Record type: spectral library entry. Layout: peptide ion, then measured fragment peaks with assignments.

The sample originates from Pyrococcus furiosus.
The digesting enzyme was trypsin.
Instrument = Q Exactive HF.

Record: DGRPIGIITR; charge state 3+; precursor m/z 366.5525
112.0874, 79 <Imm-R-NH3>
123.1170, 103
129.1020, 369
137.0961, 48
139.0321, 352
143.1179, 111
154.6680, 56
157.1335, 150
158.9262, 51
159.8568, 59
165.0553, 66
175.1187, 447 <y1>
183.1488, 63
201.1215, 58
202.1062, 81
205.8711, 999
217.6565, 63
256.1516, 119
259.1403, 143 <y2-NH3>
276.1652, 371 <y2>
284.6833, 263
303.5820, 68
329.1567, 207 <b3>
389.2508, 657 <y3>
426.2085, 59 <b4>
453.2817, 59
477.3879, 62
503.3394, 63
559.3506, 100 <y5>
568.3168, 79 <a6>
596.3148, 477 <b6>
597.3099, 106
Confidence in the match: very strong